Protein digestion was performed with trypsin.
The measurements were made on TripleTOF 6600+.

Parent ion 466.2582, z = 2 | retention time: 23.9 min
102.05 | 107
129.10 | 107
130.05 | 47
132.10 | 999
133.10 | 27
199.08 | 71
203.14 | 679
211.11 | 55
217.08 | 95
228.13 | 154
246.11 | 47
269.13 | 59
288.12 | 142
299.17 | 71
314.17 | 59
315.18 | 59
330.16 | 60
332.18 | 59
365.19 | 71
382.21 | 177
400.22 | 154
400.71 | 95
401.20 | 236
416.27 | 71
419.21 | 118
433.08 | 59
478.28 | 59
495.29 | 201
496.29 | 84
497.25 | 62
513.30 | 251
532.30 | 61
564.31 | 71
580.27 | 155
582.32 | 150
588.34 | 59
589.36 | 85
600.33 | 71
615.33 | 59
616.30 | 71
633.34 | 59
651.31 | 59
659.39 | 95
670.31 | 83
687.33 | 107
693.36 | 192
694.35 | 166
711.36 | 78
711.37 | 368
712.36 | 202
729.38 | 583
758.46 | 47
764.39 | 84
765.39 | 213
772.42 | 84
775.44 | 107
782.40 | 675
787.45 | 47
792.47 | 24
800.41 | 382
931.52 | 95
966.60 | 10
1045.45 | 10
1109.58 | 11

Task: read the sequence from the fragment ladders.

A precursor at m/z 466.2582 with charge 2+ means a neutral mass of 930.502 Da.

The y-ion series, read from the C-terminus, with a start of 19.018 (water plus a proton):
y1 132.10: +113.08 = L/I
y2 203.14: +71.04 = A
y3 332.18: +129.04 = E
y4 419.21: +87.03 = S
y5 532.30: +113.09 = L/I
y6 633.34: +101.04 = T
Difference between MH+ and the last y ion: 298.17 = a gap that this step does not resolve

Reading the b ions from the N-terminus, with a proton (1.007) as the start:
b2 228.13: +227.12 = possibly A + R, or L/I + N, or Q + V (order not shown)
b3 299.17: +71.04 = A
b4 400.22: +101.05 = T
b5 513.30: +113.08 = L/I
b6 600.33: +87.03 = S
b7 729.38: +129.05 = E
b8 800.41: +71.03 = A
End of the b ladder to MH+ - H2O: 113.09 = L/I

These steps get as far as (227.12 Da)ATLSEAL, leaving the gaps open. Leu and Ile weigh the same, so both are written L.

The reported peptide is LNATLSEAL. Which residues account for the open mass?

227.12 Da is LN, whose residues add up to 227.127.
Its calculated mass is 930.502 Da, and the precursor gives 930.502.

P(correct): 0.99
Annotated peaks: y1 = 132.10 | y2 = 203.14 | y3 = 332.18 | y4 = 419.21 | y5 = 532.30 | y6 = 633.34 | b2 = 228.13 | b3 = 299.17 | b4 = 400.22 | b5 = 513.30 | b6 = 600.33 | b7 = 729.38 | b8 = 800.41 | y3-H2O = 314.17 | y4-H2O = 401.20 | y6-H2O = 615.33 | b2-NH3 = 211.11 | b4-H2O = 382.21 | b5-H2O = 495.29 | b5-NH3 = 496.29 | b6-H2O = 582.32 | b7-H2O = 711.37 | b7-NH3 = 712.36 | b8-H2O = 782.40 | a8 = 772.42 | internal SE = 217.08 | internal LSE = 330.16 | E immonium = 102.05